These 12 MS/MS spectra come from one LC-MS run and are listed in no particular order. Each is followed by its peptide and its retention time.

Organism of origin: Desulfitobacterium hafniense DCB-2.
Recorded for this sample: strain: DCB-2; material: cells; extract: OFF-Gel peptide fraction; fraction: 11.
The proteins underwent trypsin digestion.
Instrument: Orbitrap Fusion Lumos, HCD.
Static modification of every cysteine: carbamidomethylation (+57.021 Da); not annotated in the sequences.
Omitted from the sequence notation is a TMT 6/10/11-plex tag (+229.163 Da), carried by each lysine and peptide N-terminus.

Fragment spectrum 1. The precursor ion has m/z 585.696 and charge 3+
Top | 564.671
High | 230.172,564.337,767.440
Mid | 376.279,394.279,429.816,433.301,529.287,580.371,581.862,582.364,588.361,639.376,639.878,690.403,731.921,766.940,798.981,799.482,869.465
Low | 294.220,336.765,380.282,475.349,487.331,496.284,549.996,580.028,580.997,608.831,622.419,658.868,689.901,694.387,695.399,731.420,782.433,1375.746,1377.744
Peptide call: KLSVSSDFGK (very high)
Marked peaks:
cleaved tag	230.172
b7++	588.361
y3+	580.371
y1+	376.279
b3++	394.279
b9++	690.403
y2+	433.301
y6+	869.465
y5+	782.433
y4+	695.399
b5++	487.331
b1++	294.220
Elution time: 78.7 minutes

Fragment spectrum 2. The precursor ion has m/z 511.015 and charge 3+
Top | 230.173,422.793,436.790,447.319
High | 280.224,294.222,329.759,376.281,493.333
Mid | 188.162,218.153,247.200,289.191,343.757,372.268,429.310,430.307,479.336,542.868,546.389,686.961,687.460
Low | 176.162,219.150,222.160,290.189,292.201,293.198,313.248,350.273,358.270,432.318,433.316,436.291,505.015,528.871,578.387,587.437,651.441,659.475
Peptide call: KVGELVAK (very high)
Marked peaks:
b4++	436.790
cleaved tag	230.173
y2+	447.319
b1++	294.222
y1+	376.281
b5++	493.333
b3++	372.268
y3+	546.389
b2++	343.757
b6++	542.868
y2-H2O+	429.310
y4+	659.475
y1-H2O+	358.270
b1+	587.437
b7++	578.387
p-H2O+++	505.015
Elution time: 73.1 minutes

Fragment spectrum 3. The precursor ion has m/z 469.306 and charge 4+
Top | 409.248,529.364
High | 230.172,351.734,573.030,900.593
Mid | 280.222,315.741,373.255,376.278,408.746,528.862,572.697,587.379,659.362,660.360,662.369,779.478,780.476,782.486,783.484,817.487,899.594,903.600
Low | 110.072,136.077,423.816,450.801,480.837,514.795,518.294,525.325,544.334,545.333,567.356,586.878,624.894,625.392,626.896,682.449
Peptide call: KDDPNLKK (very high)
Marked peaks:
b3++	409.248
y5++	529.364
cleaved tag	230.172
b2++	351.734
y1+	376.278
b3+	817.487
y6++ 13C	587.379
y4++	480.837
b5++	514.795
y6++	586.878
int PNLK	682.449
y3++	423.816
Elution time: 60.4 minutes

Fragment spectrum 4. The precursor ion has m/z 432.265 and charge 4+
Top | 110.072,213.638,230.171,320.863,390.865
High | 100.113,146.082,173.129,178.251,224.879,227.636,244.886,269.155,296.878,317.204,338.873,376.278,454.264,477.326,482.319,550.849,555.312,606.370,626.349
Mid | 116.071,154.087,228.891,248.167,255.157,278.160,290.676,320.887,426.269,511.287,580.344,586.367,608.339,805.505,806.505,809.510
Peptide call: SHTAHKETK (very high)
Marked peaks:
imm(H)	110.072
cleaved tag	230.171
y4++	482.319
b2+	454.264
b4+	626.349
y5++	550.849
y3+	606.370
b3-H2O++	269.155
y2+	477.326
b3+	555.312
b1+	317.204
b2++	227.636
y1+	376.278
b4-H2O+	608.339
b3++	278.160
a2+	426.269
y6++	586.367
Elution time: 36.8 minutes

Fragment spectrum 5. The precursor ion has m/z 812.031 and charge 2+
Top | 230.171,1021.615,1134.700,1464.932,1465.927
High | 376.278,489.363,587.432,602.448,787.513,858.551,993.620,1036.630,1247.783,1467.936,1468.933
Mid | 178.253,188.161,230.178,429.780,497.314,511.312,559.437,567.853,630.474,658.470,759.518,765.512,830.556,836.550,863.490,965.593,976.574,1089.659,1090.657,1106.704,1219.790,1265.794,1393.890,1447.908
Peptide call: KAEAYLLK (very high)
Marked peaks:
cleaved tag	230.171
b5+	1021.615
b6+	1134.700
b3+	787.513
y1+	376.278
b1+	587.432
b4+	858.551
b7+	1247.783
a5+	993.620
y7+	1036.630
y2+	489.363
y3+	602.448
a1+	559.437
y5+	836.550
y4+	765.512
a3+	759.518
b5++	511.312
y6+	965.593
b2+	658.470
a6+	1106.704
a4+	830.556
b6++	567.853
a2+	630.474
b4++	429.780
a7+	1219.790
Elution time: 78.9 minutes

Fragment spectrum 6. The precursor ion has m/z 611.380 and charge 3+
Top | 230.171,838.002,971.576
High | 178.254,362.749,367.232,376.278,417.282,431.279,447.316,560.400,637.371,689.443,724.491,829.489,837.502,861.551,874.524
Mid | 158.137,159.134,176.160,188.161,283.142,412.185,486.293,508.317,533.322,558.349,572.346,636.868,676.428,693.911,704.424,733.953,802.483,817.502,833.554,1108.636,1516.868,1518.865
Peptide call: HKHPGQELAK (very high)
Marked peaks:
y7+	971.576
cleaved tag	230.171
y2+	447.316
b3++	431.279
y3+	560.400
y1+	376.278
y6+	874.524
b3+	861.551
y4+	689.443
b7++ 13C	637.371
b2+	724.491
b2++	362.749
b1+	367.232
int PGQ	283.142
int PGQE	412.185
b7++	636.868
a3+	833.554
y5+	817.502
y8+	1108.636
b5++	508.317
y7++	486.293
b6++	572.346
Elution time: 48.0 minutes

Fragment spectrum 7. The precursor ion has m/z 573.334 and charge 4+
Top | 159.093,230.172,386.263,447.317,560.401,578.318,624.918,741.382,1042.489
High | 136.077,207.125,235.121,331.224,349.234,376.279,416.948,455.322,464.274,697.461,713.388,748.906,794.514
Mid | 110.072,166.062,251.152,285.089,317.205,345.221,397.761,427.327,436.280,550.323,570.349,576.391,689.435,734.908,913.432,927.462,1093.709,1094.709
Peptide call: SFNYWDPKPHLAK (very high)
Marked peaks:
y2+	447.317
b3+	578.318
b6+	1042.489
y3+	560.401
cleaved tag	230.172
imm(W)	159.093
b4+	741.382
y7++	624.918
y5+	794.514
int PH	235.121
int PK	455.322
imm(Y)	136.077
a4+	713.388
y1+	376.279
b2+	464.274
b8++	748.906
int PH-CO	207.125
y4++	349.234
y7+++	416.948
y4+	697.461
y5++	397.761
b1+	317.205
int DPK	570.349
a3+	550.323
int PK-CO	427.327
imm(H)	110.072
y6++	576.391
b5+	927.462
int PKPH	689.435
a2+	436.280
int HL	251.152
Elution time: 85.8 minutes

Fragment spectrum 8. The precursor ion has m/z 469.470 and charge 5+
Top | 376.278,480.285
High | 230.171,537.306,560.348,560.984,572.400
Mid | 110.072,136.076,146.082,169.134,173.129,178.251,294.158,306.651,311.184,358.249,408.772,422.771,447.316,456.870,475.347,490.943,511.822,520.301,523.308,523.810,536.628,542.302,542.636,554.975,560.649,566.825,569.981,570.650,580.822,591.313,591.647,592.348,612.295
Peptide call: QKEDNSPGRPGM[Oxidation]PVK (very high)
Marked peaks:
y1+	376.278
b4++	480.285
b5++	537.306
cleaved tag	230.171
y9-CH4SO++	560.348
y3+	572.400
b11+++ 13C	542.636
y2+	475.347
b12+++ 13C	591.647
b11+++	542.302
b2++	358.249
y9++	592.348
b3++	422.771
int PGRPGM[Oxidation]	612.295
b6++	580.822
int PGR	311.184
b12+++	591.313
b9+++	490.943
Elution time: 51.8 minutes

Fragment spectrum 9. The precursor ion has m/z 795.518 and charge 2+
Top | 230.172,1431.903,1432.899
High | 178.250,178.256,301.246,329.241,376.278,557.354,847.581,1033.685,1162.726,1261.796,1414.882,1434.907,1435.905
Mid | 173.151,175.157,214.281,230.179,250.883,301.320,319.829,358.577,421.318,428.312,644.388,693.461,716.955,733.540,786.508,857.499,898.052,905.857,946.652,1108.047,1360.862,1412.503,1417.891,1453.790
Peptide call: VVESVNKK (very high)
Marked peaks:
cleaved tag	230.172
b1+	329.241
y7+	1261.796
y5+	1033.685
y3+	847.581
b3+	557.354
a1+	301.246
y6+	1162.726
y1+	376.278
b2+	428.312
y2+	733.540
b6+	857.499
y4+	946.652
p-H2O++	786.508
b4+	644.388
Elution time: 64.5 minutes

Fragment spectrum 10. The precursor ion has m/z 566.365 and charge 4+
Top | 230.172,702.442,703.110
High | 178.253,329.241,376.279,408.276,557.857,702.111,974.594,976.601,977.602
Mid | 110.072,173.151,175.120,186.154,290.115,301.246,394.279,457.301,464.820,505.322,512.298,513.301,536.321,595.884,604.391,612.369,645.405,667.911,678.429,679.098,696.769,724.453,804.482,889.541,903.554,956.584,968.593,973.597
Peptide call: VKEISGTQKVEK (very high)
Marked peaks:
cleaved tag	230.172
y1+	376.279
b3++	408.276
b1+	329.241
y2+	505.322
y8++	667.911
y3+	604.391
a1+	301.246
b4++	464.820
y11+++	645.405
y9++	724.453
y6++	595.884
Elution time: 67.1 minutes

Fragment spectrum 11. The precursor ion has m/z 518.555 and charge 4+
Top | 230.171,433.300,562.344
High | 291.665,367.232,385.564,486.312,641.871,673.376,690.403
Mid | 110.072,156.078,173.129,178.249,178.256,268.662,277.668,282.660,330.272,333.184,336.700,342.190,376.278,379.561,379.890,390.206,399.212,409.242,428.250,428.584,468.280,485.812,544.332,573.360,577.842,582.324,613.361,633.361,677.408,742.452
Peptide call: HTNTNKAGVQEGK (very high)
Marked peaks:
cleaved tag	230.171
y2+	433.300
y3+	562.344
b6+++	385.564
b8++	641.871
y4+	690.403
y4-NH3+	673.376
b3++	291.665
b1+	367.232
y1+	376.278
b7+++	409.242
b4-H2O++	333.184
y4-H2O++	336.700
imm(H)	110.072
b8+++ 13C	428.584
b7++	613.361
b3-H2O++	282.660
y3-H2O+	544.332
b6++	577.842
b8+++	428.250
b8-NH3++	633.361
b5-H2O++	390.206
b2+	468.280
b4++	342.190
b5++	399.212
int TNK	573.360
b3+	582.324
Elution time: 47.4 minutes

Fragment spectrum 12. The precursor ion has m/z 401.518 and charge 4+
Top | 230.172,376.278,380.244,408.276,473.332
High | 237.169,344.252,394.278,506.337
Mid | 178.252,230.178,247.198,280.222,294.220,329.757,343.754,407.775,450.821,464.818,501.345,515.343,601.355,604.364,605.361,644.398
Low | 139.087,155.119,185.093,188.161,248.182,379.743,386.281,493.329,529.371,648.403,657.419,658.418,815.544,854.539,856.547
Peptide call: KVEITTPK (very high)
Marked peaks:
b3++	408.276
y2+	473.332
cleaved tag	230.172
y1+	376.278
b5-H2O++	506.337
y2++	237.169
b2++	343.754
b4++	464.818
b1++	294.220
b5++	515.343
y4-H2O+	657.419
b3+	815.544
Elution time: 70.9 minutes